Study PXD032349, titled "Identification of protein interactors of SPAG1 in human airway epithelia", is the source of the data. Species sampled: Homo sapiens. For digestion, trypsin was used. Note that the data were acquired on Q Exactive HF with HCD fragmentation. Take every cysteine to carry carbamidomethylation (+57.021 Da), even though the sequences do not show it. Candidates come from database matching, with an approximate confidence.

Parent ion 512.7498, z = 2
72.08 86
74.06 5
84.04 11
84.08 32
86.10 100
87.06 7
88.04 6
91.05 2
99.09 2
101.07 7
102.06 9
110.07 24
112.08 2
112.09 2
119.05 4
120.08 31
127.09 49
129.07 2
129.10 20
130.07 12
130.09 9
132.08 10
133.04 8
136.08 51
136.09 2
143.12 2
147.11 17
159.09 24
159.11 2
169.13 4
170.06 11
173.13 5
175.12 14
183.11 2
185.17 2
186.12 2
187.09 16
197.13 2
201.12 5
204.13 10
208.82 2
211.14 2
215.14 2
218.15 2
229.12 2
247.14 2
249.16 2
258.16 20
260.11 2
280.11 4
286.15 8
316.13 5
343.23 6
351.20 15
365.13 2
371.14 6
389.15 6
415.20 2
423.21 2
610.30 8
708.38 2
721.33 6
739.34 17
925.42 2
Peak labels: 147.11 -> y1, 204.13 -> y2, 351.20 -> y3, 610.30 -> y5, 739.34 -> y6, 925.42 -> y7, 286.15 -> b2, 415.20 -> b3, 129.10 -> y1-H2O, 130.09 -> y1-NH3, 186.12 -> y2-H2O, 721.33 -> y6-H2O, 258.16 -> a2, 365.13 -> internal CFG, 371.14 -> internal EVC-H2O, 389.15 -> internal EVC, 72.08 -> immonium V, 84.04 -> immonium E-H2O, 84.08 -> immonium K-NH3, 102.06 -> immonium E, 120.08 -> immonium F, 133.04 -> immonium C(cam), 159.09 -> immonium W
Sequence: VWEVCFGK
Confidence in the match: 99%
Alternatives: -
Mods: only the fixed ones
Chemical formula: C48H69N11O12S
Calculated monoisotopic mass: 1023.4848 Da
Matched intensity: 47%
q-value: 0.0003
Protein: Transducin beta-like protein 2 (TBL2, Q9Y4P3)
Location: 255-262
Taxon: Homo sapiens
Order not fixed by the main ion series: V4-C5